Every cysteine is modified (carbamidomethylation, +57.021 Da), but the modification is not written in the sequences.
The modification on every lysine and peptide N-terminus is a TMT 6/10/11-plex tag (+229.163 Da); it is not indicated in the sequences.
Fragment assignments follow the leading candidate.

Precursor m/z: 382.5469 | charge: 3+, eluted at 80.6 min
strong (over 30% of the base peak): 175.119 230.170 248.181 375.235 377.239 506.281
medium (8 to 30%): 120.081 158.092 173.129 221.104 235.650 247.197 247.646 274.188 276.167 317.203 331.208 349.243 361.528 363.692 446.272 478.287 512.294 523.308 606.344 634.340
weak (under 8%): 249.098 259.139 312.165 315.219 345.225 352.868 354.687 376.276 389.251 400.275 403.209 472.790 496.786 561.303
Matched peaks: 175.119 y1; 274.188 y2; 375.235 y3; 512.294 y4; 377.239 b1; 506.281 b2; 634.340 b3; 158.092 y1-NH3; 247.646 y4-H2O^2; 312.165 y5-NH3^2; 349.243 a1; 478.287 a2; 606.344 a3; 120.081 imm(F); 230.170 intact tag
Best hit: FEQHTVR (0.99)
Monoisotopic mass: 1144.6192 Da
Precursor mass error: -0.3 ppm
Share of listed intensity explained: 64%
Backbone bonds with an ion: 6 of 6
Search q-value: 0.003
Taxon: Homo sapiens
Measured neutral mass: 1144.619 Da
Residues the ladder does not order: none

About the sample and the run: The specimen is from Homo sapiens. Sample details: material: lung tissue; clinical group: never-smoker lung adenocarcinoma without EGFR or ALK alteration; extract: tryptic peptides, high-pH reversed-phase fraction, global proteome; fraction: 12. The sample was digested using trypsin. Setup: Q Exactive, HCD.